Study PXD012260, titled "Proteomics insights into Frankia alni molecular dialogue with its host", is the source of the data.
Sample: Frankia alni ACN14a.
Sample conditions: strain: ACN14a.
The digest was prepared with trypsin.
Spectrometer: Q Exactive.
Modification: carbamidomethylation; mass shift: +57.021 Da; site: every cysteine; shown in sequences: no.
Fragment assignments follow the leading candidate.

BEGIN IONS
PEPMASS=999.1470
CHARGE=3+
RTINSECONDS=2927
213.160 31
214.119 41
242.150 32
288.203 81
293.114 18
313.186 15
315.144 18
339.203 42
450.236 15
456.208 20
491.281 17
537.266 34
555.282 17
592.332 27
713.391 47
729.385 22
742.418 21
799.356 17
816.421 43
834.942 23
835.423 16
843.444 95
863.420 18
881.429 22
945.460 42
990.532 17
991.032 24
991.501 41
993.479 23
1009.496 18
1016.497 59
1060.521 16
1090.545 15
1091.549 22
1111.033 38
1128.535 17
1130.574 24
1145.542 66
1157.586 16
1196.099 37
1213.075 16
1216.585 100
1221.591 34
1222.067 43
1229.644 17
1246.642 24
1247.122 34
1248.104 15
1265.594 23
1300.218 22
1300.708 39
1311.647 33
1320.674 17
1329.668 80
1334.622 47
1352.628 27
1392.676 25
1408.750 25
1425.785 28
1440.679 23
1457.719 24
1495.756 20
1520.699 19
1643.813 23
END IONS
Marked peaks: 242.150 int LQ; 313.186 int QLA; 315.144 int WQ; 339.203 b3; 450.236 b4-NH3; 456.208 int PTEQ; 491.281 y5; 537.266 b5-NH3; 592.332 y6; 729.385 y7; 816.421 y8; 863.420 b8-H2O; 881.429 b8; 945.460 y9; 991.501 b9-H2O; 993.479 precursor-NH3+++; 1009.496 b9; 1016.497 y10; 1090.545 b10-H2O; 1091.549 b10-NH3; 1128.535 y11-NH3; 1145.542 y11; 1213.075 y22-NH3++; 1216.585 y12; 1221.591 y22++; 1311.647 y13-H2O; 1329.668 y13; 1334.622 b12-H2O; 1352.628 b12; 1440.679 y14-NH3; 1457.719 y14; 1520.699 b13-H2O; 1643.813 y15
Peptide call: QPLQSPTEQVEDWQLAEAESHTSSGLK, almost certain, 99%
Calculated mass: 2994.4207 Da | Precursor error: -0.5 ppm | Source protein: RNA polymerase sigma factor (FRAAL6010, Q0RD39) | Position in protein: 98-124 | Observed mass: 2994.419 Da